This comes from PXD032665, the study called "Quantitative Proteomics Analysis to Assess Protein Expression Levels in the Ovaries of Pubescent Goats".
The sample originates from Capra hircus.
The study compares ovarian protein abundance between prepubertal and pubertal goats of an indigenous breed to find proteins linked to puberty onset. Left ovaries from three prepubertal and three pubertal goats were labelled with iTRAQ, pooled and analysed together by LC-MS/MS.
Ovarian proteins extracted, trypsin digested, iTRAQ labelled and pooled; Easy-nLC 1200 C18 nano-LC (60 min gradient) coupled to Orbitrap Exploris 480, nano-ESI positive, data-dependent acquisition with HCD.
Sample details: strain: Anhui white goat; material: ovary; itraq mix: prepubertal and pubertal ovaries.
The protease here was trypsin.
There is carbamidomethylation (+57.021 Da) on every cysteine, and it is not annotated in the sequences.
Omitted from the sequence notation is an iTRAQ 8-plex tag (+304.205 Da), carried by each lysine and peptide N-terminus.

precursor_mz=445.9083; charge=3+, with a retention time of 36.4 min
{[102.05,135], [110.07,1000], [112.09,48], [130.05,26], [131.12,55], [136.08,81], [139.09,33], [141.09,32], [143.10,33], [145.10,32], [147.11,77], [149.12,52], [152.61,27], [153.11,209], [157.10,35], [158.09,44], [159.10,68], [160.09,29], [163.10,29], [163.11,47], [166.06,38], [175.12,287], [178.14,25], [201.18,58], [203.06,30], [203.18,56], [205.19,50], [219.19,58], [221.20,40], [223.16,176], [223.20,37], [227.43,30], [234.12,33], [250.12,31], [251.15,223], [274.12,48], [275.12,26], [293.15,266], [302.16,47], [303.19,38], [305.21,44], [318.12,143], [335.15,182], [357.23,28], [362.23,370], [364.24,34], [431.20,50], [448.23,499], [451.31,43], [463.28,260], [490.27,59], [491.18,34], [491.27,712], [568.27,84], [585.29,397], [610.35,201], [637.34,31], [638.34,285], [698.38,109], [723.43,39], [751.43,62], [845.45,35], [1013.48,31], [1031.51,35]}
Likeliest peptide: GEFLHLCR 0.99
Chemical formula: C52[13C]7H94N17[15N]O15S
Calculated mass: 1334.7072 Da
Mass error: -3.1 ppm
Bonds covered: 7 of 7
From protein: THO complex subunit 2 (THOC2, A0A452F259)
Residues: 22-29
Measured neutral mass: 1334.703 Da
Order not fixed by the main ion series: none
Fragment ions: y1 175.12; y2 335.15; y3 448.23; y4 585.29; y4^2+ 293.15; y5 698.38; y6 845.45; b1 362.23; b2 491.27; b3 638.34; b4 751.43; y1-NH3 158.09; y2-NH3 318.12; y3-NH3 431.20; y4-NH3 568.27; a2 463.28; a3 610.35; a4 723.43; int LH-CO 223.16; int LH 251.15; int LC 274.12; imm E 102.05; imm H 110.07; imm R-NH3 112.09